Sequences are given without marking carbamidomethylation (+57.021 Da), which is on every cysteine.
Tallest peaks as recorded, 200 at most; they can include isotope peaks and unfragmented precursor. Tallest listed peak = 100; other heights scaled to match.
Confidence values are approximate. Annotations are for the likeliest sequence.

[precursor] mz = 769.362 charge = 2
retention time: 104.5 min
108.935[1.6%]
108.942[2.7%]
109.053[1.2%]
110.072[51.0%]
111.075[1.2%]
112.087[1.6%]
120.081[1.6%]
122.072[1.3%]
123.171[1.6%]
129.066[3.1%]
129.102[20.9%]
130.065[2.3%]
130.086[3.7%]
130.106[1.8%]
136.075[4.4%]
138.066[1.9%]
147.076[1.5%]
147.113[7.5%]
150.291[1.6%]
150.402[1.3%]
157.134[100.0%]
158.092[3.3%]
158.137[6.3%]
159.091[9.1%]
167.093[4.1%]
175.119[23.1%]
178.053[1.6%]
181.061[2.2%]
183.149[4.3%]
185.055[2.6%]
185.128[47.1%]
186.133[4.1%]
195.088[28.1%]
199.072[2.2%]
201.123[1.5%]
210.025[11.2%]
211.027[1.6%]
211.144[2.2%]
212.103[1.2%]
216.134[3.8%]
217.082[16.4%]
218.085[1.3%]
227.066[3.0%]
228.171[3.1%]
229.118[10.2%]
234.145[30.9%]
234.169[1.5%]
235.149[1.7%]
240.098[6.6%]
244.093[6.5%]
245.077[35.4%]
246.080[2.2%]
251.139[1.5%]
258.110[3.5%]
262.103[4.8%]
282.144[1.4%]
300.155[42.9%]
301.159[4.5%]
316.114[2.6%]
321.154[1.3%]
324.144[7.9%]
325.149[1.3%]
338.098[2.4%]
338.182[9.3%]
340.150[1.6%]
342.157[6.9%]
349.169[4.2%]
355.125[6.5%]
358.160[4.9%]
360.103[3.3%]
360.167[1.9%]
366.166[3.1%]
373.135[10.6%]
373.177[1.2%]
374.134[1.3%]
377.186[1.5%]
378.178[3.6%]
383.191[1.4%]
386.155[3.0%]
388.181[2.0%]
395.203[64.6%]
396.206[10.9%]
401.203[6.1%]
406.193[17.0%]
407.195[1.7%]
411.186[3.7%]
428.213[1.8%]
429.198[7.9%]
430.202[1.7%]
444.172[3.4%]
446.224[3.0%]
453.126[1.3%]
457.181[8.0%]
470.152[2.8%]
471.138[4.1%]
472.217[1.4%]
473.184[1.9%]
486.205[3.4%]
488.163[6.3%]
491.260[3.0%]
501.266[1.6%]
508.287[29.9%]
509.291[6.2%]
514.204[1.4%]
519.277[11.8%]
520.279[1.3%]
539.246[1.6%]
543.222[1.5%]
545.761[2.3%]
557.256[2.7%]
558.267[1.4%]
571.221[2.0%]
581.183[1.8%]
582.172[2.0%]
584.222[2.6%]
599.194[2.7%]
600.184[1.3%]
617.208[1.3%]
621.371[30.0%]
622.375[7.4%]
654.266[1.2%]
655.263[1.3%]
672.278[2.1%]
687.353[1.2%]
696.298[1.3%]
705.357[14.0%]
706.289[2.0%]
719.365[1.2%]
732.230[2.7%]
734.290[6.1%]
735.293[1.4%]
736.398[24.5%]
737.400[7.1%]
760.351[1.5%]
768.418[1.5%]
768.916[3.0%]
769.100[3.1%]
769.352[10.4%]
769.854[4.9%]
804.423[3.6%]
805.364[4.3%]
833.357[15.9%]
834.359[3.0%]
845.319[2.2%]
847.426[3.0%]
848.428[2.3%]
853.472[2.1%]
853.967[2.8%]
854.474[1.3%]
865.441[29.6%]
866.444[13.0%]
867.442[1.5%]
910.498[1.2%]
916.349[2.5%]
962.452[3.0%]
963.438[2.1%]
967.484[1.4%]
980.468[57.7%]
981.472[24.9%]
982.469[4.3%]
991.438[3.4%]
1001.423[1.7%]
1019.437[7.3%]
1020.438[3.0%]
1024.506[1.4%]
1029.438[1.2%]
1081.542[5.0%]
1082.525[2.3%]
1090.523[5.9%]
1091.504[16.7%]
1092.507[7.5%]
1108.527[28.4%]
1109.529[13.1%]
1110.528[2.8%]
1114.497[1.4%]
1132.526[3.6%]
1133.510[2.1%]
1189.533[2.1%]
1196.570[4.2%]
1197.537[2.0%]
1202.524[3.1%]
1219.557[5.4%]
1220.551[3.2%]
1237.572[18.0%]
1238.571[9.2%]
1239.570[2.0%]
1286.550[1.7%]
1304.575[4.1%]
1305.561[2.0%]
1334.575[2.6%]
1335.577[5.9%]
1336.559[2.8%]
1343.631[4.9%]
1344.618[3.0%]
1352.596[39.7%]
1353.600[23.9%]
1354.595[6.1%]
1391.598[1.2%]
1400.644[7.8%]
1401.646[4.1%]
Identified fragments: 147.113 y1+ +K | 234.145 y2+ +S | 349.169 y3+ +D | 406.193 y4+ +G | 519.277 y5+ +L | 705.357 y6+ +W | 804.423 y7+ +V | 967.484 y8+ +Y | 1024.506 y9+ +G | 1081.542 y10+ +G | 1196.570 y11+ +D | 1343.631 y12+ +F | 1400.644 y13+ +G | 195.088 b2+ +HG | 342.157 b3+ +F | 457.181 b4+ +D | 514.204 b5+ +G | 571.221 b6+ +G | 734.290 b7+ +Y | 833.357 b8+ +V | 1019.437 b9+ +W | 1132.526 b10+ +L | 1189.533 b11+ +G | 1304.575 b12+ +D | 1391.598 b13+ +S | 696.298 b13++ | 129.102 y1-H2O+ | 130.086 y1-NH3+ | 216.134 y2-H2O+ | 388.181 y4-H2O+ | 501.266 y5-H2O+ | 687.353 y6-H2O+ | 324.144 b3-H2O+ | 1001.423 b9-H2O+ | 1114.497 b10-H2O+ | 1286.550 b12-H2O+ | 167.093 a2+ | 805.364 a8+ | 991.438 a9+ | 760.351 p-H2O++ | 769.352 p++ | 472.217 int. WLGD | 110.072 imm H | 120.081 imm F | 136.075 imm Y | 159.091 imm W | 111.075 imm H isotope | 130.106 y1-H2O+ isotope | 235.149 y2+ isotope | 325.149 b3-H2O+ isotope | 407.195 y4+ isotope | 520.279 y5+ isotope | 735.293 b7+ isotope | 769.854 p++ isotope | 834.359 b8+ isotope | 1020.438 b9+ isotope | 1401.646 y13+ isotope
Sequences that fit:
* HGFDGGYVWLGDSK (0.90)
Share of listed intensity explained: 25% | Bond coverage: 13 of 13 | Measured neutral mass: 1536.709 Da
Probably mixed in: ALDEQDEDLLGYR, charge 2, m/z 768.86; its peaks: 175.119 y1+ | 185.128 b2+ | 300.155 b3+ | 338.182 y2+ | 395.203 y3+ | 429.198 b4+ | 508.287 y4+ | 557.256 b5+ | 621.371 y5+ | 736.398 y6+ | 865.441 y7+ | 916.349 b8+ | 980.468 y8+ | 1029.438 b9+ | 1108.527 y9+ | 1237.572 y10+ | 1352.596 y11+

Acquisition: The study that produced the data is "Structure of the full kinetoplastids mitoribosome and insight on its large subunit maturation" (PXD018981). Organisms in this study: Leishmania tarentolae and Trypanosoma cruzi cruzi. The proteins were cleaved with trypsin. Peptides were fragmented with HCD and the spectra were recorded on Q Exactive.